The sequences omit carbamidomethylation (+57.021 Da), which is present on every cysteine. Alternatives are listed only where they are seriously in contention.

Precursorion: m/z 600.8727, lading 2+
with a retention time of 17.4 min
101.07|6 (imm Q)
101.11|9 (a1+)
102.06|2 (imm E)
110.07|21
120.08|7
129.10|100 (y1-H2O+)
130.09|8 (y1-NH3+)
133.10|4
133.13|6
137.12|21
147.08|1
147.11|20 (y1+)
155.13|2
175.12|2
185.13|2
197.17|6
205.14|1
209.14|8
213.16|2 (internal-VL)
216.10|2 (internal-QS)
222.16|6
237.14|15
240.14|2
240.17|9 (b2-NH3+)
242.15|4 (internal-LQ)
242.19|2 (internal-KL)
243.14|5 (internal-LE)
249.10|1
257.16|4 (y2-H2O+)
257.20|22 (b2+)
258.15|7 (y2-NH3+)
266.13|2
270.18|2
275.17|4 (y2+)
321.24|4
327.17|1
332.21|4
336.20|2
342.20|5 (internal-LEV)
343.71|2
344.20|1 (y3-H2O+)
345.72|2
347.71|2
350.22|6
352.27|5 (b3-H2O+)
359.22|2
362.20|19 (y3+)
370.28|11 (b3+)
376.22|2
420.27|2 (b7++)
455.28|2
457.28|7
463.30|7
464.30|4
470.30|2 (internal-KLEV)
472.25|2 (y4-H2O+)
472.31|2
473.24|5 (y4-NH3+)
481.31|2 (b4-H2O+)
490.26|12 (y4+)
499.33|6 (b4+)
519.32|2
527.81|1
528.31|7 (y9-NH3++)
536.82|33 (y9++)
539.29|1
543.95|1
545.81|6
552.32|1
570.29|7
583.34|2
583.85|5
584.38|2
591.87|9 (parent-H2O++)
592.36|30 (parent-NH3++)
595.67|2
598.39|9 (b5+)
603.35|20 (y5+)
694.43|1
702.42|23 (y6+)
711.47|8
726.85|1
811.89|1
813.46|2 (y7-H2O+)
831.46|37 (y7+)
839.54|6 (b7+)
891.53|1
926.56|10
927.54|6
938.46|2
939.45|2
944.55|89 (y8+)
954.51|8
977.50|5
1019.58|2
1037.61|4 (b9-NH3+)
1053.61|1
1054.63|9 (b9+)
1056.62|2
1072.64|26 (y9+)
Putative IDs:
#1 KKLEVLQSQK 99%
Mods: none | Elemental formula: C53H97N15O16 | Intensity explained: 71% | Bonds covered: 9 of 9 | From protein: Tyrosine-protein phosphatase non-receptor type 6 (PTPN6, P29350) | Location: 521-530 | Neutral mass: 1199.731 Da | Order not shown by the fragments: none

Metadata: The sample originates from Homo sapiens. Conditions of this sample: extract: whole proteome; method: triplex SILAC (light/medium/heavy), basic reversed-phase fractionation, Q Exactive; silac mix: light DMSO, medium lenalidomide 1 uM, heavy lenalidomide 10 uM; fraction: 23. Protease for the digest: trypsin. Fragmentation method: HCD.